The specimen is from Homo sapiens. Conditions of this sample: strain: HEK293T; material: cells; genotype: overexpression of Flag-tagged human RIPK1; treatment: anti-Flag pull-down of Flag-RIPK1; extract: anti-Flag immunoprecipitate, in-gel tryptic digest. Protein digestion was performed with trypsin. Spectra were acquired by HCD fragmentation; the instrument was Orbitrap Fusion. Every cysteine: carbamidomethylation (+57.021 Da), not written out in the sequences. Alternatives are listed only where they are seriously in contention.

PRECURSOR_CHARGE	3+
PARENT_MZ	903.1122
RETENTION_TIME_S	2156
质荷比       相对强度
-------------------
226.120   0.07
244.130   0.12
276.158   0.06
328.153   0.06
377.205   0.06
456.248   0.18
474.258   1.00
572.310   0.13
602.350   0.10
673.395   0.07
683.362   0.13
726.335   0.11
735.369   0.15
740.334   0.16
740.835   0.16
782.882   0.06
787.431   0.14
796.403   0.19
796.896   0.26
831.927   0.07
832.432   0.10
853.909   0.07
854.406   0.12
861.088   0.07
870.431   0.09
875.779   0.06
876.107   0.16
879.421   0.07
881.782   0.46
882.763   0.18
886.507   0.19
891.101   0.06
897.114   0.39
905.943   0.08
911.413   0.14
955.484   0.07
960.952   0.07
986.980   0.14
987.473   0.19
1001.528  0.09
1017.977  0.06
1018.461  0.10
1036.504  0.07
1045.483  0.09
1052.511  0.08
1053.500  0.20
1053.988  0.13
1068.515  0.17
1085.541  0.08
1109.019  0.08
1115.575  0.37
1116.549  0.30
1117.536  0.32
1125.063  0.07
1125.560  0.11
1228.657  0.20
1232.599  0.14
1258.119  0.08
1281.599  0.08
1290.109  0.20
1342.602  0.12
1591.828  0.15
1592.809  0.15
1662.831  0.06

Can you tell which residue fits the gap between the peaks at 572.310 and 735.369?
A difference of 163.059 is observed; it matches tyrosine (Y), residue mass 163.063.

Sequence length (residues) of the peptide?
Its length is 24 residues.

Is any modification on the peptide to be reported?
Modified: yes (deamidation on N2 and oxidation on M9).

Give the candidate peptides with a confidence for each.
KN(deam)GGTLYYM(ox)APEHLNDVNAKPTEK 99%

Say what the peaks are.
b(2)-H2O (226.120), b(2) (244.130), y(2) (276.158), internal PTE (328.153), y(3) (377.205), y(4)-H2O (456.248), y(4) (474.258), b(6) (572.310), y(5) (602.350), y(6) (673.395), y(12)(2+) (683.362), b(7) (735.369), b(13)(2+) (740.334), b(13)(2+) isotope (740.835), y(7) (787.431), y(14)(2+) (796.403), y(15)(2+) (831.927), y(15)(2+) isotope (832.432), b(15)(2+) (853.909), b(15)(2+) isotope (854.406), precursor-CH4SO(3+) (881.782), y(8) (886.507), precursor-H2O(3+) (897.114), b(16)(2+) (911.413), b(17)(2+) (960.952), y(17)(2+) (986.980), y(9) (1001.528), b(18)(2+) (1017.977), b(9) (1045.483), b(10)-CH4SO (1052.511), b(19)(2+) (1053.500), y(18)(2+) (1068.515), b(20)-NH3(2+) (1109.019), y(10) (1115.575), y(19)-NH3(2+) (1116.549), b(20)(2+) (1117.536), y(19)(2+) (1125.063), y(19)(2+) isotope (1125.560), y(11) (1228.657), y(22)(2+) (1232.599), y(23)-CH4SO(2+) (1258.119), y(23)-NH3(2+) (1281.599), y(23)(2+) (1290.109), b(12) (1342.602), y(14) (1591.828), y(15) (1662.831)